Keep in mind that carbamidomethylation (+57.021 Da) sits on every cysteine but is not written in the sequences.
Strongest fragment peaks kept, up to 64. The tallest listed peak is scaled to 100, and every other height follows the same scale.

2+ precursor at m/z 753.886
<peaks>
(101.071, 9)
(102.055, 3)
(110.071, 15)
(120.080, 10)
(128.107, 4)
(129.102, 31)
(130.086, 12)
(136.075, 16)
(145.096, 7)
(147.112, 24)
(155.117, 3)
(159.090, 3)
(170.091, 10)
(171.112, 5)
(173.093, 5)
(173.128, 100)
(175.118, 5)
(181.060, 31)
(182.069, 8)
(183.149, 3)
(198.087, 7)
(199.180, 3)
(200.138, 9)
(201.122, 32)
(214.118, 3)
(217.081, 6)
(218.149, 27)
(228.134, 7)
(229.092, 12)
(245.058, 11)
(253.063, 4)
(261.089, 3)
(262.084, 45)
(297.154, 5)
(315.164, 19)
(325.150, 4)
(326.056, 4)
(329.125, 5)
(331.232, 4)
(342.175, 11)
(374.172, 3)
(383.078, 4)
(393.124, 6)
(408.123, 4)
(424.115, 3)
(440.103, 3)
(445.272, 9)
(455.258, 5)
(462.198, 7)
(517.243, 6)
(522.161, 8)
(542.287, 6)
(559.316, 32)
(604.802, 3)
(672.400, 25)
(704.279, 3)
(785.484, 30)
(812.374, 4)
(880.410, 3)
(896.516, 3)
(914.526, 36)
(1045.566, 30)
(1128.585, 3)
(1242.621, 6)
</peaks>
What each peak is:
147.112	y1 +K
218.149	y2 +A
331.232	y3 +I
445.272	y4 +N
559.316	y5 +N
672.400	y6 +I
785.484	y7 +L
914.526	y8 +E
1045.566	y9 +M
201.122	b2 +TV
315.164	b3 +N
462.198	b4 +M[Oxidation]
129.102	y1-H2O
130.086	y1-NH3
200.138	y2-H2O
542.287	y5-NH3
896.516	y8-H2O
297.154	b3-H2O
173.128	a2
214.118	int VN
228.134	int IN
229.092	int NN
261.089	int ME
262.084	int NM[Oxidation]
342.175	int INN
374.172	int MEL
393.124	int NM[Oxidation]M
408.123	int M[Oxidation]ME
455.258	int LINN
102.055	imm(E)
Proposed peptide: TVNM[Oxidation]MELINNIAK (99%)
Molecular formula: C63H111N17O21S2
Backbone bonds with an ion: 11 of 12
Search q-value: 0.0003

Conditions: The protease here was trypsin. Tandem mass spectra were obtained on Q Exactive. Charge deconvolution was applied to those fragments whose charge was readable.